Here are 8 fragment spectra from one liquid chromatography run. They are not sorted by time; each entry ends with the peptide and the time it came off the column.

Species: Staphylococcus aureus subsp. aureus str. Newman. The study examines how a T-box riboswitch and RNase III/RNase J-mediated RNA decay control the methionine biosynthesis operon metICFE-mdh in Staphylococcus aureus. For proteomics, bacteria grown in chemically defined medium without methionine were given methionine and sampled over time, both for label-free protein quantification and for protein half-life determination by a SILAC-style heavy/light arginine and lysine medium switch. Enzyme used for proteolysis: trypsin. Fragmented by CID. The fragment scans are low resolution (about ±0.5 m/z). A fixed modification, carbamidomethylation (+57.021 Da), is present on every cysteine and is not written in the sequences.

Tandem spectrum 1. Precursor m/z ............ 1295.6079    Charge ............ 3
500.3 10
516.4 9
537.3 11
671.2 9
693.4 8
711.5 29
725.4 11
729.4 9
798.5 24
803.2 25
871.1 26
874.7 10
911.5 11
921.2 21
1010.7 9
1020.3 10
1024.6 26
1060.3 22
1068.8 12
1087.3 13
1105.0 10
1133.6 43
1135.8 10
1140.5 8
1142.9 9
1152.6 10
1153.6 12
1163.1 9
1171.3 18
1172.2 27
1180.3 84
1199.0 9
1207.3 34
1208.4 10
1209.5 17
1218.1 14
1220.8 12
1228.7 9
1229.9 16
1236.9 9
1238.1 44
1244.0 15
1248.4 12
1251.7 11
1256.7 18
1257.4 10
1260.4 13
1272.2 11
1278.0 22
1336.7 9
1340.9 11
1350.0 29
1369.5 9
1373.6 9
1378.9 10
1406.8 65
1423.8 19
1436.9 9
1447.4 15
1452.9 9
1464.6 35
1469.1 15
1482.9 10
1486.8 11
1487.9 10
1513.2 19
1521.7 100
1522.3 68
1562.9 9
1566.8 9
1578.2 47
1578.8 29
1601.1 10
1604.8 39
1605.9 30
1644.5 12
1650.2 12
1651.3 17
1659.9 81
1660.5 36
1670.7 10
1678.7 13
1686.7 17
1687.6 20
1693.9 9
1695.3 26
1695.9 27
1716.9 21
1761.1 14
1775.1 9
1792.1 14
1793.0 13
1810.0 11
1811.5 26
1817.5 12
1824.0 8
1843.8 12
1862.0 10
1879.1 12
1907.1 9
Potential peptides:
* VYTMAYIDDGGGEVFFNYTK[+8.0142]PGSDDLNYYTDIPK[+8.0142]: 0.90
Annotated peaks: 729.4 is b6; 1140.5 is b20(2+); 1180.3 is b21-H2O(2+); 1207.3 is y20(2+); 1257.4 is y21(2+); 1350.0 is y23(2+); 1378.9 is y24(2+); 1464.6 is y26(2+); 1522.3 is y27(2+); 1578.8 is y28(2+); 1660.5 is y29(2+); 1695.9 is y30(2+); 1761.1 is b31(2+) or y31(2+); 1817.5 is b32(2+)
Elution time: 136.0 minutes

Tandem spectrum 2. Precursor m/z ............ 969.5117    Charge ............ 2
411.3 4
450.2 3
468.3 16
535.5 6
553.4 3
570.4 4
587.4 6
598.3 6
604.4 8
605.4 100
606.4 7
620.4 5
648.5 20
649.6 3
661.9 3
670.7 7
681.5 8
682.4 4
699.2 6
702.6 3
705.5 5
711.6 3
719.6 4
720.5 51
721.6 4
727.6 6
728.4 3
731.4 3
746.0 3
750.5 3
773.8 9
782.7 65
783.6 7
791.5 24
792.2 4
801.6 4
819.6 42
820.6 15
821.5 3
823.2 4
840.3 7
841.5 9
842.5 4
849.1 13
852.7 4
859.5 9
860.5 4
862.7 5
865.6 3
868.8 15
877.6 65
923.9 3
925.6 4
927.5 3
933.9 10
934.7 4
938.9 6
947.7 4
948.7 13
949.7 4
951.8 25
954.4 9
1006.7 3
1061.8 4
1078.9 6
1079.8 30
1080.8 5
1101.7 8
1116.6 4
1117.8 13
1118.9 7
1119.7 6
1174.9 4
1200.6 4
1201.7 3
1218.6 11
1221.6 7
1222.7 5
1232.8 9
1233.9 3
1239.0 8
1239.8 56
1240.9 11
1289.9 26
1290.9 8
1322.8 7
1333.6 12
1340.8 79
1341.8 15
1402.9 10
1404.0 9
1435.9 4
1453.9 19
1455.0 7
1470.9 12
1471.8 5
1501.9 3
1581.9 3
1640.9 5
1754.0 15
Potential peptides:
* AIGDQLTCIFVDHGLLR[+10.0083]: 0.99
Annotated peaks: 411.3 is y3; 468.3 is b5-NH3; 570.4 is a6; 587.4 is y5-H2O; 598.3 is b6; 605.4 is y5; 606.4 is y5 isotope; 681.5 is b7-H2O; 720.5 is y6; 721.6 is y6 isotope; 782.7 is y13-H2O(2+); 791.5 is y13(2+); 801.6 is y7-H2O; 819.6 is y7; 820.6 is y7 isotope; 841.5 is b8-H2O; 849.1 is y14(2+); 859.5 is b8; 860.5 is b8 isotope; 868.8 is y15-H2O(2+) or b16-H2O(2+); 877.6 is y15(2+) or b16(2+); 948.7 is y8-H2O; 1079.8 is y9; 1080.8 is y9 isotope; 1101.7 is b10-H2O; 1200.6 is b11-H2O; 1218.6 is b11; 1239.8 is y10; 1240.9 is y10 isotope; 1322.8 is y11-H2O; 1333.6 is b12; 1340.8 is y11; 1341.8 is y11 isotope; 1435.9 is y12-H2O; 1453.9 is y12; 1455.0 is y12 isotope; 1470.9 is b13; 1471.8 is b13 isotope; 1581.9 is y13; 1640.9 is b15; 1754.0 is y15 or b16
Elution time: 136.2 minutes

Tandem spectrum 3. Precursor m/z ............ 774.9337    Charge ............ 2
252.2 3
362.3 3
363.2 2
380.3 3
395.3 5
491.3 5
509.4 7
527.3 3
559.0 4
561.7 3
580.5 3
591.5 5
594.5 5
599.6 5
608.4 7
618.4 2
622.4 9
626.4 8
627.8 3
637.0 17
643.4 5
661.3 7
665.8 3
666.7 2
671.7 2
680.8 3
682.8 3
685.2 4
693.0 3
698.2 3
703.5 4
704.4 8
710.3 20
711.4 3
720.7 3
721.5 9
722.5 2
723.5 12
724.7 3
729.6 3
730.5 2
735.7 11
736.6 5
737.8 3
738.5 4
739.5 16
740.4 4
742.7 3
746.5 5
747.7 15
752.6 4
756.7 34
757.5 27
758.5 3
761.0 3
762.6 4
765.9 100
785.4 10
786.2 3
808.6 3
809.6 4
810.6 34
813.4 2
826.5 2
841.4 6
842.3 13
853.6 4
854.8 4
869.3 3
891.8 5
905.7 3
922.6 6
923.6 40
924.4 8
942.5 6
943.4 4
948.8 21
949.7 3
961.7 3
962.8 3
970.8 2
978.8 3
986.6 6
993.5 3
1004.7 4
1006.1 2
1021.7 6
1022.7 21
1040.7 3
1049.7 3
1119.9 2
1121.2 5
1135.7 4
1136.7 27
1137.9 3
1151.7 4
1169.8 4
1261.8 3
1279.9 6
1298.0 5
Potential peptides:
* EFK[+8.0142]NVLSTLEQPK[+8.0142]: 0.99
Annotated peaks: 252.2 is y2; 380.3 is y3; 395.3 is b3-H2O; 527.3 is b4; 608.4 is b5-H2O; 622.4 is y5; 626.4 is b5; 637.0 is y11(2+); 710.3 is y12(2+); 721.5 is b6-H2O; 723.5 is y6; 739.5 is b6; 740.4 is b6 isotope; 765.9 is precursor-H2O(2+); 808.6 is b7-H2O; 810.6 is y7; 826.5 is b7; 905.7 is y8-H2O; 923.6 is y8; 1004.7 is y9-H2O; 1022.7 is y9; 1040.7 is b9; 1136.7 is y10; 1151.7 is b10-H2O; 1169.8 is b10
Elution time: 87.8 minutes

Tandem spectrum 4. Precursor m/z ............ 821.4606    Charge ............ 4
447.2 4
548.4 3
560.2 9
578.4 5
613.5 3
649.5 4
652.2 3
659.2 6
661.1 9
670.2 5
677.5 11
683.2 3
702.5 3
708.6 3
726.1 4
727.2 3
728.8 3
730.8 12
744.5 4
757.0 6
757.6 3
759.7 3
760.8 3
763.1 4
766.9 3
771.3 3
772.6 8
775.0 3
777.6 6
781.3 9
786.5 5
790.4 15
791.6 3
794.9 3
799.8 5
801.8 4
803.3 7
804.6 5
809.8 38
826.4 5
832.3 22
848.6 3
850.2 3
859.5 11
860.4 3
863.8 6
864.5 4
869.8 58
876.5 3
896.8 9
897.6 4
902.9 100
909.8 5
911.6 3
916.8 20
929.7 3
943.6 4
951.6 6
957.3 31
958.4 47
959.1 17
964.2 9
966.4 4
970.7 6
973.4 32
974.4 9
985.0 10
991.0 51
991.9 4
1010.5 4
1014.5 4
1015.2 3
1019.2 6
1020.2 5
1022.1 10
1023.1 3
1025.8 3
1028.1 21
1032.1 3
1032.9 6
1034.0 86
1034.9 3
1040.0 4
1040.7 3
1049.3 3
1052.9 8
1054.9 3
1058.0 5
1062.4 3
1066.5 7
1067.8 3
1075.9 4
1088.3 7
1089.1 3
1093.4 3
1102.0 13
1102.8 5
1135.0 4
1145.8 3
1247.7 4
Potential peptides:
* AIETYVLPQHSVIDVGTGSGILSIASHLIGVK[+8.0142]: 0.99
Annotated peaks: 560.2 is b5-H2O; 578.4 is b5; 677.5 is b6; 730.8 is y15(2+); 781.3 is y16(2+); 790.4 is b7; 791.6 is b7 isotope; 809.8 is y17(2+); 832.3 is y8 or y25(3+); 859.5 is y18(2+) or a8; 869.8 is y26(3+); 902.9 is y27(3+); 916.8 is y19(2+); 957.3 is y28(3+); 964.2 is y20-H2O(2+); 973.4 is y20(2+); 991.0 is y29(3+); 1034.0 is y30(3+); 1145.8 is y11
Elution time: 142.8 minutes

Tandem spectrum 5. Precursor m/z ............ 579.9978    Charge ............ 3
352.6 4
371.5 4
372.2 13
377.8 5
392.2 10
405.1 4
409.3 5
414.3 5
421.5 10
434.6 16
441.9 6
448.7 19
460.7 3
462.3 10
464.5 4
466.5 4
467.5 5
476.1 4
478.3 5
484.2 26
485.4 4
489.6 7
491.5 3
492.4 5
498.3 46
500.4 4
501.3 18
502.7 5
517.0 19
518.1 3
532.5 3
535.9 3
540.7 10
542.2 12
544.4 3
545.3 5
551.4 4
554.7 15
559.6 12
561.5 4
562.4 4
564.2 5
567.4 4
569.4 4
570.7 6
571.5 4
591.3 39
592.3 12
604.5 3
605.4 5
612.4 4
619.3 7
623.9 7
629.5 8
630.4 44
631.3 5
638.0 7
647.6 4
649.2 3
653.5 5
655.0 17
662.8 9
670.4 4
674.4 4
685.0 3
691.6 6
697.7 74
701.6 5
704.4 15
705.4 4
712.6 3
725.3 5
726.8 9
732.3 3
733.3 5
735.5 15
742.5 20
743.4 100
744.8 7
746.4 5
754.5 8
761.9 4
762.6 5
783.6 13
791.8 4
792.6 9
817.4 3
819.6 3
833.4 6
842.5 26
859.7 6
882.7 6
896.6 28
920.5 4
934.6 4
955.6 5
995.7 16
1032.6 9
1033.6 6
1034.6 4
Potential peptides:
* LK[+8.0142]EIYQIVLESQMK[+8.0142]: 0.99
Annotated peaks: 372.2 is y6(2+); 392.2 is b6(2+); 414.3 is y3; 448.7 is b7(2+); 492.4 is b4; 498.3 is b8(2+); 501.3 is y4; 612.4 is y5-H2O; 630.4 is y5; 631.3 is y5 isotope; 662.8 is b11(2+); 743.4 is y6; 783.6 is b13-H2O(2+) or b6; 792.6 is b13(2+); 842.5 is y7; 896.6 is b7; 955.6 is y8; 995.7 is b8
Elution time: 104.9 minutes

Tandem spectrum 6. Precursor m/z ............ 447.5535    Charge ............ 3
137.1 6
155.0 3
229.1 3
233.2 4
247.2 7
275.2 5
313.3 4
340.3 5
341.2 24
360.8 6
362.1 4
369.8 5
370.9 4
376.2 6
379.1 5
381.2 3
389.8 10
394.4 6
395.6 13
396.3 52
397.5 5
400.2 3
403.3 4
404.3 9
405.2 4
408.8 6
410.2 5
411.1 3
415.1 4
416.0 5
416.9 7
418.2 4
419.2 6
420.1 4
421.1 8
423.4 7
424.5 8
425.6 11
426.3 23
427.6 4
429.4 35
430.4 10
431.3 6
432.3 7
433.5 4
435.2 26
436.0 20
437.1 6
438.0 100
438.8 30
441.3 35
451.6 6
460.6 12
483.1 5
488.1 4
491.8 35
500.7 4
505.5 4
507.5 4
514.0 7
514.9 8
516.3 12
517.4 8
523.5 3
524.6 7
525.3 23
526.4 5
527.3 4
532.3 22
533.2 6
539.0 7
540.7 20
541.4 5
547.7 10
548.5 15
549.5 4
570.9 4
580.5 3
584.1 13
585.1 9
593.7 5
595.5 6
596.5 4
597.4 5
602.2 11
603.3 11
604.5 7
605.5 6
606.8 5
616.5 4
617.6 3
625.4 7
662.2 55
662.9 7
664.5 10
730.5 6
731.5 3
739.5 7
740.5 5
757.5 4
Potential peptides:
* QYEEAK[+8.0142]NEWK[+8.0142]: 0.99
Annotated peaks: 155.0 is y1; 341.2 is y2; 396.3 is y6(2+); 421.1 is b3; 460.6 is y7(2+); 491.8 is b8-H2O(2+); 525.3 is y8(2+); 532.3 is b4-H2O; 584.1 is y4; 603.3 is b5-H2O
Elution time: 36.3 minutes

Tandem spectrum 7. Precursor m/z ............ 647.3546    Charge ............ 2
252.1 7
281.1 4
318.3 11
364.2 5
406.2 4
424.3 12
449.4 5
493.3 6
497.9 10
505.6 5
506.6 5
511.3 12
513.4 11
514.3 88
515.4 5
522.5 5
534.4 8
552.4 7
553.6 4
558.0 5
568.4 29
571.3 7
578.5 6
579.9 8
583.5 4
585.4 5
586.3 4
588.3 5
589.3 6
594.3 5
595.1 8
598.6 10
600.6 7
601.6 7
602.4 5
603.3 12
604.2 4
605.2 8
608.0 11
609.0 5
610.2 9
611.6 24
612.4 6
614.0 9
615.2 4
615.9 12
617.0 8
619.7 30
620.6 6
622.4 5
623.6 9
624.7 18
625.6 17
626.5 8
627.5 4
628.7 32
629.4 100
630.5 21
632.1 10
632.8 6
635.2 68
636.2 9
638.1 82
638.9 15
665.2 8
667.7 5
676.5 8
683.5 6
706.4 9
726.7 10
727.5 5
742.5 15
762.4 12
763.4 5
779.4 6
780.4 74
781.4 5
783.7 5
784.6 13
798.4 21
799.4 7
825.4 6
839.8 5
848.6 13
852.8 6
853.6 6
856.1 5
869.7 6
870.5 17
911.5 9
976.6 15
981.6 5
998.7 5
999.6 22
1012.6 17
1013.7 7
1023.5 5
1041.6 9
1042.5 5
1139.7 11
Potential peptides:
* ASK[+8.0142]EQLDPVYK[+8.0142]: 0.99
Annotated peaks: 318.3 is y2; 406.2 is b4-H2O; 424.3 is b4; 514.3 is y4; 515.4 is y4 isotope; 552.4 is b5; 568.4 is y9(2+); 629.4 is y5; 630.5 is y5 isotope; 638.1 is precursor-H2O(2+); 742.5 is y6; 762.4 is b7-H2O; 780.4 is b7; 781.4 is b7 isotope; 870.5 is y7; 976.6 is b9; 981.6 is y8-H2O; 999.6 is y8; 1139.7 is b10
Elution time: 38.5 minutes

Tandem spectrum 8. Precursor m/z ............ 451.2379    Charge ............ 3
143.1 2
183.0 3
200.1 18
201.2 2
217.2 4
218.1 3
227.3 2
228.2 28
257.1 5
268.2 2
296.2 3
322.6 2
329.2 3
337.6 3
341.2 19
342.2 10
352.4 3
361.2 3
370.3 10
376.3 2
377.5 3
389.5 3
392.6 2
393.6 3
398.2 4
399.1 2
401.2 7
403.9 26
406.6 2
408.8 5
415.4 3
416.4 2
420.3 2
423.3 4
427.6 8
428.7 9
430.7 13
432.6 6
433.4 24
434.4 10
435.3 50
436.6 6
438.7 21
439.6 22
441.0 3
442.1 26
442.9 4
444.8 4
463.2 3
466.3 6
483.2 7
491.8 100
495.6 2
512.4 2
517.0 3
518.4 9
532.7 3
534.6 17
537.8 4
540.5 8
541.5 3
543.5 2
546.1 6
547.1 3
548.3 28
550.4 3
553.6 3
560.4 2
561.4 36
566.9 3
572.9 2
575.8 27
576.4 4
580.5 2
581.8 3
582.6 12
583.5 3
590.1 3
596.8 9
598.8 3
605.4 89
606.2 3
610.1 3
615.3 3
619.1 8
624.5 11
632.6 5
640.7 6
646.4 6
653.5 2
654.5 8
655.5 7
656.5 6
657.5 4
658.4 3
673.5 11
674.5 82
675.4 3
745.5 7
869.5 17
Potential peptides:
* AANIIPDYTHAR[+10.0083]: 0.99
Annotated peaks: 143.1 is b2; 257.1 is b3; 370.3 is b4; 403.9 is y10(3+); 435.3 is y7(2+); 491.8 is y8(2+); 548.3 is y9(2+); 605.4 is y10(2+); 869.5 is y7
Elution time: 63.4 minutes